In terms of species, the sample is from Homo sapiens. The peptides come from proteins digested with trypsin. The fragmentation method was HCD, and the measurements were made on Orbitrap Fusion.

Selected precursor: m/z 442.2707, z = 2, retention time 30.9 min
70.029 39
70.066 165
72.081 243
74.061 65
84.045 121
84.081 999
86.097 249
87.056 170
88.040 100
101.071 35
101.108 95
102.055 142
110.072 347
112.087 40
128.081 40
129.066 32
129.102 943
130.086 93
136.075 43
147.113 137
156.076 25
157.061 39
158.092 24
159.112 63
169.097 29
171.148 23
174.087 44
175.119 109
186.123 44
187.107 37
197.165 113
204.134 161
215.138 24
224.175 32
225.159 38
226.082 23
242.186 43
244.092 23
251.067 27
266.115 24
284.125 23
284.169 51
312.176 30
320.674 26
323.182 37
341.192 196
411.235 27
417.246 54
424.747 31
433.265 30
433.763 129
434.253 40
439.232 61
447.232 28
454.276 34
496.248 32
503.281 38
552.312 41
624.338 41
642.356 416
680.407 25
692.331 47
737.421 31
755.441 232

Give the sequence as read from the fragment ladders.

The precursor ion (m/z 442.2707, charge 2+) has a neutral mass of 882.527 Da.

We read the y series from the C-terminus, starting from water plus a proton (19.018):
y1 147.113: +128.095 = K
y2 204.134: +57.021 = G
y3 341.192: +137.058 = H
y4 454.276: +113.084 = L/I
y6 642.356: +188.080 = a gap that fits G + M, or S + T (order open)
y7 755.441: +113.085 = L/I
Subtracting the last y ion from MH+: 128.09 = K

Start at 1.007 (a proton) and follow the b series from the N-terminus:
b2 242.186: +241.179 = a gap that fits K + L/I (order open)
b 680.407: +438.221 = an unassigned stretch
Delta mass, final b ion to full peptide (MH+ minus water): 185.12 = a gap that fits G + K (order open)

Combined: KL<gap 188.080>LHGK. These steps give only the mass of each gap. Any L could be I.

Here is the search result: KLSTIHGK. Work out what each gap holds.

188.080 Da is ST, whose residues add up to 188.080.
Total: 882.529 Da calculated, 882.527 Da from the precursor.

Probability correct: 99%
Fragment annotation:
84.081: imm K-NH3
129.102: y1-H2O
642.356: y6
110.072: imm H
86.097: imm L/I
755.441: y7
341.192: y3
204.134: y2
147.113: y1
101.108: a1
130.086: y1-NH3
74.061: imm T
439.232: int(STIH)
186.123: y2-H2O
242.186: b2
225.159: b2-NH3
323.182: y3-H2O
187.107: y2-NH3
454.276: y4
224.175: b2-H2O
433.265: precursor-H2O²⁺
680.407: b6